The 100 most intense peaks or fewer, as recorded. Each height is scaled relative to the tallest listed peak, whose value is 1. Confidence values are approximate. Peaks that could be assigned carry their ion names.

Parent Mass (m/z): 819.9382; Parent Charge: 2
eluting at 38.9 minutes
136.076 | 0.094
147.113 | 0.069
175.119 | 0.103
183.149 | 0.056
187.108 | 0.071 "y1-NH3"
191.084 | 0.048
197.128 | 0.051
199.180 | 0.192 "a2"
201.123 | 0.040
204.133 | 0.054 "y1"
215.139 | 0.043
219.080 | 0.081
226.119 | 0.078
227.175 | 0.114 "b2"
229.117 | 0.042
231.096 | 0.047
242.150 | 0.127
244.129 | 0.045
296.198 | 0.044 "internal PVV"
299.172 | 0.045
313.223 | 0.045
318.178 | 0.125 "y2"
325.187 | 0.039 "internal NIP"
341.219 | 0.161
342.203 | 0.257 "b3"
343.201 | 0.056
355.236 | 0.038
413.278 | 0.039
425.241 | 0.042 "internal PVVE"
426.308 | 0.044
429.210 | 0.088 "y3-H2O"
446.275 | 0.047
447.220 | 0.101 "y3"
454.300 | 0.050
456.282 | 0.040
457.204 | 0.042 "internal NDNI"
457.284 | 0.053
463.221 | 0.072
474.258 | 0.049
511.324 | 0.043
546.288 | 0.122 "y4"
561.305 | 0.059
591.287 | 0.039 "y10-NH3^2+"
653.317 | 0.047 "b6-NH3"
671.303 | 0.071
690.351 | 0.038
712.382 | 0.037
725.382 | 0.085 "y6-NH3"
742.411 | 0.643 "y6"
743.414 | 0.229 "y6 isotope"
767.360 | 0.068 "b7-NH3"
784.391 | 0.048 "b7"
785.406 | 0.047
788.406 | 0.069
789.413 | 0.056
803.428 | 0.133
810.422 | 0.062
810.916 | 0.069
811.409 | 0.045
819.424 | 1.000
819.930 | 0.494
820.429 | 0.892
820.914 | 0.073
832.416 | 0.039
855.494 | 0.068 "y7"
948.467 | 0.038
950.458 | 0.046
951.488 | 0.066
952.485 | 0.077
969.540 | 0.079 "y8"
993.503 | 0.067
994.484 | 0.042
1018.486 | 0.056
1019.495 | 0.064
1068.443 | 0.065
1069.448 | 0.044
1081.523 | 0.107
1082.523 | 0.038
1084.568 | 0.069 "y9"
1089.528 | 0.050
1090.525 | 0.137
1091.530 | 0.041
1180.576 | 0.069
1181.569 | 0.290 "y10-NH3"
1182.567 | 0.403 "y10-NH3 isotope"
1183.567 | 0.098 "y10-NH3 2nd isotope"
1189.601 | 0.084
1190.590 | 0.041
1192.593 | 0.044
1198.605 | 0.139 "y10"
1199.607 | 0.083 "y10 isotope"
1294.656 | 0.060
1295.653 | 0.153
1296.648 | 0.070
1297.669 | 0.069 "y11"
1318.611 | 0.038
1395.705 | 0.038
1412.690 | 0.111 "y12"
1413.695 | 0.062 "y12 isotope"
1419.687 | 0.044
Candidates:
- ILDVNDNIPVVENK[Carbamidomethyl], low
- ILDVNDNIPVVE[Carbamidomethyl]NK, very low
The site of the modification is ambiguous.
Precursor neutral mass: 1637.862 Da

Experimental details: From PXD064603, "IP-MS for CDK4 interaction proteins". The biological source of the sample is Homo sapiens. Experimental condition: strain: HEK-293T; material: cells; genotype: Flag-CDK4 overexpression; treatment: anti-Flag immunoprecipitation; time: 48 h after transfection; extract: Flag M2-agarose pull-down, SDS-PAGE. Digest: trypsin. Tandem mass spectra were obtained on Orbitrap Fusion Lumos by means of HCD fragmentation.